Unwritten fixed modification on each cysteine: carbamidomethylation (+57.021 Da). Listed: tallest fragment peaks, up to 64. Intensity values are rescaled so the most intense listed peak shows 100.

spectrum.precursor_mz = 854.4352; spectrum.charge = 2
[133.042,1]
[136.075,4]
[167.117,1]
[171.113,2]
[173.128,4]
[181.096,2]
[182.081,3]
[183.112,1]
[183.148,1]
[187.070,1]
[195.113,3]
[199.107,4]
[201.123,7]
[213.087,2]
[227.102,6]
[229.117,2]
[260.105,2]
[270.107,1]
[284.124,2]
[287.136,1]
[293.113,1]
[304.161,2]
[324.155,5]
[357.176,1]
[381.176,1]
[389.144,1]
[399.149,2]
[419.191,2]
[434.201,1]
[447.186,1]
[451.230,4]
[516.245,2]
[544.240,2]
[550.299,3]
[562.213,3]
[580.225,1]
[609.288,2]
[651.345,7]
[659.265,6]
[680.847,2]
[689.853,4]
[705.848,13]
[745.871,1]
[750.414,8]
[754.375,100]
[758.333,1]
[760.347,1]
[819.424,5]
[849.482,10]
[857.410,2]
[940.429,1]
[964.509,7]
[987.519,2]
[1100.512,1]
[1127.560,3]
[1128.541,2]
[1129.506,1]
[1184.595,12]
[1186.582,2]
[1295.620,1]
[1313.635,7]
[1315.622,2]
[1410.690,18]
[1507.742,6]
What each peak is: 304.161 [y2 +RE] | 451.230 [y3 +F] | 550.299 [y4 +V] | 651.345 [y5 +T] | 750.414 [y6 +V] | 849.482 [y7 +V] | 964.509 [y8 +D] | 1184.595 [y10 +GY] | 1313.635 [y11 +E] | 1410.690 [y12 +P] | 705.848 [y12^2+] | 1507.742 [y13 +P] | 754.375 [y13^2+] | 201.123 [b2 +VT] | 287.136 [y2-17] | 434.201 [y3-17] | 1295.620 [y11-18] | 183.112 [b2-18] | 173.128 [a2] | 167.117 [PP-28 internal] | 171.113 [TP-28 internal] | 181.096 [TP-18 internal] | 187.070 [EG internal] | 195.113 [PP internal] | 199.107 [TP internal] | 227.102 [PE internal] | 284.124 [PEG internal] | 324.155 [PPE internal] | 381.176 [PPEG internal] | 447.186 [PEGY internal] | 544.240 [PPEGY internal] | 562.213 [PEGYD internal] | 659.265 [PPEGYD internal] | 136.075 [imm. Y]
Proposed sequence: VTPPEGYDVVTVFRE
Probability correct: 0.99
Mods: none
Calculated monoisotopic mass: 1706.8516 Da
Precursor error: +2.5 ppm
Matched intensity: 82%
Bonds covered: 11 of 14
Protein: PDZ and LIM domain protein 1 (Pdlim1, O70400)
Position in protein: 313-327
Protein's organism: Mus musculus
Precursor neutral mass: 1706.856 Da

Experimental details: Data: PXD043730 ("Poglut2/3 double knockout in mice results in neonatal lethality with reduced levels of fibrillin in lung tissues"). Material from Mus musculus was analysed. Proteolytic enzyme: trypsin. MS2 spectra: HCD, acquired on Q Exactive.